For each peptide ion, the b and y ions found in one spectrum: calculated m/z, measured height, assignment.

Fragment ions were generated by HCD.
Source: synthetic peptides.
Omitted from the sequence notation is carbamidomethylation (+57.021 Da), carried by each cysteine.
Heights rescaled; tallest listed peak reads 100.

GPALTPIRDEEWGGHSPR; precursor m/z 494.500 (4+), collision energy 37
BEGIN PEAKS
(155.081, 44) (b2)
(175.119, 9) (y1)
(226.119, 20) (b3)
(248.635, 16) (y4^2)
(272.172, 13) (y2)
(277.146, 7) (y5^2)
(305.656, 10) (y6^2)
(359.204, 25) (y3)
(398.696, 9) (y7^2)
(496.263, 10) (y4)
(512.583, 26) (y13^3)
(546.266, 13) (y14^3)
(553.284, 17) (y5)
(610.306, 45) (y6)
(663.303, 4) (y11^2)
(719.845, 7) (y12^2)
(740.365, 17) (b14^2)
(768.371, 100) (y13^2)
(796.385, 14) (y7)
(818.895, 36) (y14^2)
(875.437, 4) (y15^2)
(925.427, 4) (y8)
(1054.470, 4) (y9)
(1169.497, 4) (y10)
END PEAKS

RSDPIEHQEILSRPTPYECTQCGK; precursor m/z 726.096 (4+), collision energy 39
BEGIN PEAKS
(147.113, 15) (y1)
(204.134, 22) (y2)
(244.140, 6) (b2)
(359.167, 100) (b3)
(364.165, 35) (y3)
(377.155, 2) (y6^2)
(418.206, 17) (b7^2)
(456.220, 13) (b4)
(482.236, 14) (b8^2)
(492.223, 4) (y4)
(546.757, 17) (b9^2)
(569.304, 18) (b5)
(587.308, 3) (b15^3)
(593.271, 5) (y5)
(603.299, 4) (b10^2)
(674.013, 3) (b17^3)
(698.347, 59) (b6)
(717.027, 3) (b18^3)
(753.302, 5) (y6)
(835.406, 13) (b7)
(848.405, 2) (y21^3)
(880.458, 2) (b15^2)
(882.344, 2) (y7)
(905.435, 3) (y15^2)
(963.464, 3) (b8)
(969.956, 3) (y16^2)
(1075.037, 3) (b18^2)
(1102.515, 3) (y18^2)
(1142.460, 3) (y9)
(1340.561, 2) (y11)
(1405.707, 2) (b12)
END PEAKS

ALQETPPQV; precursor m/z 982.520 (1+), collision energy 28
BEGIN PEAKS
(313.187, 2) (b3)
(343.198, 6) (y3)
(440.250, 100) (y4)
(442.230, 1) (b4)
(541.298, 6) (y5)
(543.277, 3) (b5)
(640.330, 2) (b6)
(865.441, 1) (b8)
END PEAKS

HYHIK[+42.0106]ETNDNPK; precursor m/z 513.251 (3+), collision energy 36
BEGIN PEAKS
(147.113, 22) (y1)
(219.598, 12) (b3^2)
(244.166, 100) (y2)
(301.130, 80) (b2)
(358.208, 27) (y3)
(361.193, 42) (b5^2)
(425.714, 31) (b6^2)
(438.188, 68) (b3)
(473.235, 13) (y4)
(476.238, 12) (b7^2)
(494.241, 3) (y8^2)
(533.259, 12) (b8^2)
(551.273, 39) (b4)
(587.278, 22) (y5)
(590.773, 17) (b9^2)
(619.312, 5) (y10^2)
(688.326, 43) (y6)
(700.844, 2) (y11^2)
(721.378, 19) (b5)
(817.369, 47) (y7)
(850.421, 12) (b6)
(951.468, 6) (b7)
(987.474, 27) (y8)
(1065.511, 2) (b8)
(1100.558, 6) (y9)
(1180.538, 2) (b9)
END PEAKS

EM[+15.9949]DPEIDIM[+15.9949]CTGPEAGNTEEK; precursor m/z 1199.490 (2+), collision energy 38
BEGIN PEAKS
(147.113, 9) (y1)
(276.155, 34) (y2)
(277.085, 18) (b2)
(392.112, 31) (b3)
(405.198, 9) (y3)
(489.165, 8) (b4)
(506.246, 33) (y4)
(618.208, 8) (b5)
(620.289, 25) (y5)
(677.310, 100) (y6)
(731.292, 26) (b6)
(748.347, 80) (y7)
(846.319, 6) (b7)
(877.390, 8) (y8)
(974.443, 78) (y9)
(1031.464, 88) (y10)
(1132.512, 46) (y11)
(1292.542, 25) (y12)
(1439.578, 7) (y13)
END PEAKS

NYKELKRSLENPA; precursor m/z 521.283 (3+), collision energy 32
BEGIN PEAKS
(136.074, 5) (imm. Y)
(187.108, 73) (y2)
(278.114, 4) (b2)
(406.208, 1) (b3)
(535.251, 4) (b4)
(566.827, 5) (b9^2)
(631.349, 29) (b10^2)
(642.867, 2) (y11^2)
(648.335, 2) (b5)
(688.370, 100) (b11^2)
END PEAKS

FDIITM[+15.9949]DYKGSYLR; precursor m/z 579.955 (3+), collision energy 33
BEGIN PEAKS
(175.119, 16) (y1)
(263.103, 68) (b2)
(288.203, 4) (y2)
(362.211, 5) (y6^2)
(376.187, 15) (b3)
(443.743, 12) (y7^2)
(451.266, 4) (y3)
(501.256, 8) (y8^2)
(538.298, 6) (y4)
(572.273, 2) (b9^2)
(574.774, 24) (y9^2)
(595.320, 57) (y5)
(625.298, 100) (y10^2)
(681.840, 56) (y11^2)
(723.415, 24) (y6)
(738.382, 25) (y12^2)
(795.895, 15) (y13^2)
(886.478, 18) (y7)
(1001.505, 22) (y8)
(1148.541, 5) (y9)
(1249.588, 10) (y10)
END PEAKS

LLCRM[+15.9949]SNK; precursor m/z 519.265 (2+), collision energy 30
BEGIN PEAKS
(147.113, 100) (y1)
(227.175, 44) (b2)
(261.156, 10) (y2)
(406.181, 43) (y6^2)
(462.723, 89) (y7^2)
(651.324, 11) (y5)
(777.375, 15) (b6)
(811.355, 93) (y6)
(891.418, 64) (b7)
END PEAKS